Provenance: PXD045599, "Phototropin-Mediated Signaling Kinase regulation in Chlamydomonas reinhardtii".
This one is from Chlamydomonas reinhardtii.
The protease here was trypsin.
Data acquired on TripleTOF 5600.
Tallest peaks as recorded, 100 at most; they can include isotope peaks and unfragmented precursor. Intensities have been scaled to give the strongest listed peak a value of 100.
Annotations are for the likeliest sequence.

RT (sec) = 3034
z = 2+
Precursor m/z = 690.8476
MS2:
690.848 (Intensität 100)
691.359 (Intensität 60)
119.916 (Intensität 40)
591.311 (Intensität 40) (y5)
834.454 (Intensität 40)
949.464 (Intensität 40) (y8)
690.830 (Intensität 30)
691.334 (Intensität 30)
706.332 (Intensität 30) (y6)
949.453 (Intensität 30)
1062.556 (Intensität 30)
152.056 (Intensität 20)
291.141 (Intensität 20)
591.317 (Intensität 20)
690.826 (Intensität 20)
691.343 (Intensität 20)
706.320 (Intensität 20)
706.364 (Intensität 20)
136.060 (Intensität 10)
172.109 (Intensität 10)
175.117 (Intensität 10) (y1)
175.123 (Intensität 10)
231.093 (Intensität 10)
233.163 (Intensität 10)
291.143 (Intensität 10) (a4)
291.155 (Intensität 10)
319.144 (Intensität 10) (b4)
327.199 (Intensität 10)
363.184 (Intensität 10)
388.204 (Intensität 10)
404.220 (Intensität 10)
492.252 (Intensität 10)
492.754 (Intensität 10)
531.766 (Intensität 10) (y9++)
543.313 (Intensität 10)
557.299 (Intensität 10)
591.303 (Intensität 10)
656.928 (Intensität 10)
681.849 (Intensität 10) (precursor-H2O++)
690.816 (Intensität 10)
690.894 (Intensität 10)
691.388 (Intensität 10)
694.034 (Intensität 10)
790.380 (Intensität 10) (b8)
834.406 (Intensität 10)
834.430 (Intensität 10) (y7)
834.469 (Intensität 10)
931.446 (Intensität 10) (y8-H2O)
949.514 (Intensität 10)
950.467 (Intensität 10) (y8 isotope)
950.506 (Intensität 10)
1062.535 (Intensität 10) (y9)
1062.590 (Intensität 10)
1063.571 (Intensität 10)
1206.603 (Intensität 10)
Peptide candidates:
1. GGGFLDKDSVTER	99%
Elemental formula: C58H93N17O22; Calculated monoisotopic mass: 1379.6681 Da; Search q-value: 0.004; Protein match: Acyl carrier protein (CHLRE_16g673109v5, Q6UKY4); Protein positions: 43-55; Precursor neutral mass: 1379.681 Da